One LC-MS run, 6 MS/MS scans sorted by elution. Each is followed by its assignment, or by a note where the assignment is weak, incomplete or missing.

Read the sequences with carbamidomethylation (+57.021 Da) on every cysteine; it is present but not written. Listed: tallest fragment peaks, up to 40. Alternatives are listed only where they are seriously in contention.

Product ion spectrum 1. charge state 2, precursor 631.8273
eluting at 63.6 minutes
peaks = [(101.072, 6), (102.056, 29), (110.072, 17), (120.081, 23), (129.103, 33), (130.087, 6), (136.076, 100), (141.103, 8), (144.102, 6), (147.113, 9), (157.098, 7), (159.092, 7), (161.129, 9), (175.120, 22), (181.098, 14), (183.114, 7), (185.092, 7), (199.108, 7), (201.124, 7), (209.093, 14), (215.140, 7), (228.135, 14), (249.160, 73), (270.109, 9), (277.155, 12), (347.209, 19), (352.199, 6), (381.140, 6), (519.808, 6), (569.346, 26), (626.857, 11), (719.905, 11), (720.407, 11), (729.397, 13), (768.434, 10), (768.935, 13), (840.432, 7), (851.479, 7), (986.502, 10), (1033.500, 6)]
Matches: unidentified

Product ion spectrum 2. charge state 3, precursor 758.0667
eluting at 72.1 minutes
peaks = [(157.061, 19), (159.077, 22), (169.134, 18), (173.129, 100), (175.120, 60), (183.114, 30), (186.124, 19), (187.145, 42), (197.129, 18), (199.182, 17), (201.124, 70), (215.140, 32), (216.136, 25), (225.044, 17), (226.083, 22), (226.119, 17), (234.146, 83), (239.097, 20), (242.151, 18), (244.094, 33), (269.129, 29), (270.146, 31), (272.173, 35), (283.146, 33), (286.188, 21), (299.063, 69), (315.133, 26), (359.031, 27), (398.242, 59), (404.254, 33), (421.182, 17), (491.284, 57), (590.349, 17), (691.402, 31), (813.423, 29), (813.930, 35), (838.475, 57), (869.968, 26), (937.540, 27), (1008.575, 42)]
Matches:
1. LSSSSALTDESGKAVFTVSGISK isolated at M+1 (high, 99%)
Fragment ions:
- 234.15: y2
- 404.25: y4
- 491.28: y5
- 590.35: y6
- 691.40: y7
- 838.48: y8
- 937.54: y9
- 1008.58: y10
- 813.42: y16++
- 869.97: y17++
- 201.12: b2
- 216.14: y2-H2O
- 183.11: b2-H2O
- 270.15: b3-H2O
- 173.13: a2
- 159.08: int SA
- 186.12: int GK
- 187.15: int LT-CO
- 197.13: int LT-H2O
- 215.14: int LT
- 813.93: y16++ isotope

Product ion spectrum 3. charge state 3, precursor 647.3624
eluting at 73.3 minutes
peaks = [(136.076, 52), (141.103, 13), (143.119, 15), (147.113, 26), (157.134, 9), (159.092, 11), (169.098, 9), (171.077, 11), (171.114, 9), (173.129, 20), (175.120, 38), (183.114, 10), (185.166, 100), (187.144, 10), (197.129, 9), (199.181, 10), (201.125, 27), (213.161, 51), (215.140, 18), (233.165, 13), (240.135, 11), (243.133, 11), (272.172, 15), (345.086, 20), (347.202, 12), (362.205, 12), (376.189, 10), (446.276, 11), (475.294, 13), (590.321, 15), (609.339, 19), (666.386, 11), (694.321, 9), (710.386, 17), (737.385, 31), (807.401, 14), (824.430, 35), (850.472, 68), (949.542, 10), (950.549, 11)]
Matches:
1. LKEKLENFLNTYVTAR isolated at M+1 (fairly high, 85%)
Fragment ions:
- 175.12: y1
- 347.20: y3
- 446.28: y4
- 609.34: y5
- 710.39: y6
- 824.43: y7
- 807.40: y7-NH3
- 136.08: imm(Y)

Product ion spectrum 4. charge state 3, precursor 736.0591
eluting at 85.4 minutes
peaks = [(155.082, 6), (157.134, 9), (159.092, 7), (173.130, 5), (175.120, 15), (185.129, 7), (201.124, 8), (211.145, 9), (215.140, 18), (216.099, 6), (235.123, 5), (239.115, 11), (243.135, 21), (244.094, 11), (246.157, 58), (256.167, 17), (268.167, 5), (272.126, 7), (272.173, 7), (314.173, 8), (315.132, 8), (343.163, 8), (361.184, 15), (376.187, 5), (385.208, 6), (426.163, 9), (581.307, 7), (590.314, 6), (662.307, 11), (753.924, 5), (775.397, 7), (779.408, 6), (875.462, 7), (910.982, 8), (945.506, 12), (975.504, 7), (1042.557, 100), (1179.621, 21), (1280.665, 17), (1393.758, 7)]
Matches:
1. AAIEAGADILTHPGLISVDDAR isolated at M+1 (high, 99%)
Fragment ions:
- 175.12: y1
- 246.16: y2
- 361.18: y3
- 662.31: y6
- 775.40: y7
- 945.51: y9
- 1042.56: y10
- 1179.62: y11
- 590.31: y11++
- 1280.67: y12
- 1393.76: y13
- 753.92: y14++
- 875.46: y17++
- 910.98: y18++
- 975.50: y19++
- 256.17: b3
- 385.21: b4
- 581.31: y11-H2O++
- 155.08: int PG
- 157.13: int AI-CO
- 173.13: int IS-CO
- 185.13: int AI
- 201.12: int IS
- 215.14: int LT
- 239.12: int TH
- 243.14: int IE
- 244.09: int GAD
- 268.17: int PGL
- 314.17: int AIE
- 315.13: int AGAD

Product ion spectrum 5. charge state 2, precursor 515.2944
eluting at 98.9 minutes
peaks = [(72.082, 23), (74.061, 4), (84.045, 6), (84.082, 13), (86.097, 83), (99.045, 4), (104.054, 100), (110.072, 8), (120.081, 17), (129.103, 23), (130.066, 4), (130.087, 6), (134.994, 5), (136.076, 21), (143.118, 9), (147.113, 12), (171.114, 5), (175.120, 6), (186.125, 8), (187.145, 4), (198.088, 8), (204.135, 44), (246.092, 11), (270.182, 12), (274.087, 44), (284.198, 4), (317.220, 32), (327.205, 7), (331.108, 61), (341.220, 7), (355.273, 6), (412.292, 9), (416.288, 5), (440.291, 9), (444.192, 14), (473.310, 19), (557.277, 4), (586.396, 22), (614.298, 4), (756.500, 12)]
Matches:
1. [Formyl]-GGMGLLGVIGK (fairly high, 90%)
Fragment ions:
- 147.11: y1
- 204.14: y2
- 317.22: y3
- 416.29: y4
- 473.31: y5
- 586.40: y6
- 756.50: y8
- 274.09: b3
- 331.11: b4
- 444.19: b5
- 557.28: b6
- 614.30: b7
- 129.10: y1-H2O
- 130.09: y1-NH3
- 186.13: y2-H2O
- 246.09: a3
- 143.12: int GL-CO
- 171.11: int GL
- 270.18: int LGV
- 284.20: int GLL
- 327.21: int GVIG
- 341.22: int GLLG
- 72.08: imm(V)
- 84.08: imm(K-NH3)
- 86.10: imm(L/I)
- 104.05: imm(M)

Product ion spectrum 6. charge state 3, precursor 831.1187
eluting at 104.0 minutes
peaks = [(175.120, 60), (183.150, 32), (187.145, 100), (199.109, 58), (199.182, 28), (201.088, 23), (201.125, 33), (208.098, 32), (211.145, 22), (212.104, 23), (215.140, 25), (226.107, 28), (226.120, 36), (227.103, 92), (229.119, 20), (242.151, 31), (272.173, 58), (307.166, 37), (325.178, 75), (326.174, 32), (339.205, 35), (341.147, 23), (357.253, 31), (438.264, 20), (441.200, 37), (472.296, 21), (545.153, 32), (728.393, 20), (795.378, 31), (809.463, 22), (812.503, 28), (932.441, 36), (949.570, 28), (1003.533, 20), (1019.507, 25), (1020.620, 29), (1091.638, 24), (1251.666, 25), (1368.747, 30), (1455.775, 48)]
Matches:
1. TLPEVDVNSALVTFGHGFFTPLK isolated at M+2 (low, 60%)
Fragment ions:
- 357.25: y3
- 809.46: y7
- 1003.53: y9
- 1251.67: y11
- 215.14: b2
- 187.15: a2

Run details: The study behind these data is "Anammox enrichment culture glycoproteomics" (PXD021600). The study's record names Candidatus Kuenenia stuttgartensis and Candidatus Brocadia sapporoensis. The study characterises the surface-layer protein glycosylation of anammox bacteria, mainly Ca. Kuenenia stuttgartiensis, using a new untargeted glycoproteomics approach that bins glycan masses from high-resolution shotgun proteomics data. Enrichment culture biomass and a gel-isolated putative surface-layer protein of Ca. Brocadia sapporoensis were analysed. The sample: material: enrichment culture biomass. Protease for the digest: trypsin. Spectra were acquired by HCD fragmentation; the instrument was Q Exactive.